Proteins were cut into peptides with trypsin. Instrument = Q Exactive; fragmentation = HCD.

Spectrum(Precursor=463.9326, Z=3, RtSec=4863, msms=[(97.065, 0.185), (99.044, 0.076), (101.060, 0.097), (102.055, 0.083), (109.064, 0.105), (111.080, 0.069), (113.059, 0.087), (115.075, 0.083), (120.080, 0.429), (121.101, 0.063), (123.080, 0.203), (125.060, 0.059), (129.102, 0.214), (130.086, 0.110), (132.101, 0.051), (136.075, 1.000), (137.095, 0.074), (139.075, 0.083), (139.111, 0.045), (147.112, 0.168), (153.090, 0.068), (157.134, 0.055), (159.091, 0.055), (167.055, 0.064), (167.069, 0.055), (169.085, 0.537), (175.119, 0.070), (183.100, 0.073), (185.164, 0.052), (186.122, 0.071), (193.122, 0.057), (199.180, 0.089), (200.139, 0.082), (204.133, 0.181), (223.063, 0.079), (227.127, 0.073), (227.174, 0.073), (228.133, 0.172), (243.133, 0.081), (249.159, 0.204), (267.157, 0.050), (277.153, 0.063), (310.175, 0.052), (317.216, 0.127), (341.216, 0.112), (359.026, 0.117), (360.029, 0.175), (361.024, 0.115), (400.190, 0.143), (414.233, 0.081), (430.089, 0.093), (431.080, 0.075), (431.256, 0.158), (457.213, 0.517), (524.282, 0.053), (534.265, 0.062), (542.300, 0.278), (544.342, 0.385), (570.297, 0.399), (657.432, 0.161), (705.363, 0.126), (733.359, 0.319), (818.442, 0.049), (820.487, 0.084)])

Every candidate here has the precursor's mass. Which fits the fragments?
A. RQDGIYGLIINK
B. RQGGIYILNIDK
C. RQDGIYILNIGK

C, peptide RQDGIYILNIGK.

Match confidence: confident
Assigned peaks: 129.102 (y1-H2O), 130.086 (y1-NH3), 136.075 (imm Y), 147.112 (y1), 186.122 (y2-H2O), 199.180 (int. IL-CO), 200.139 (int. LN-CO), 204.133 (y2), 227.174 (int. IL), 228.133 (int. LN), 249.159 (int. IY-CO), 267.157 (b2-H2O), 277.153 (int. IY), 317.216 (y3), 341.216 (int. ILN), 400.190 (b3), 414.233 (y4-NH3), 431.256 (y4), 457.213 (b4), 542.300 (a5), 544.342 (y5), 570.297 (b5), 657.432 (y6), 705.363 (a6), 733.359 (b6), 820.487 (y7)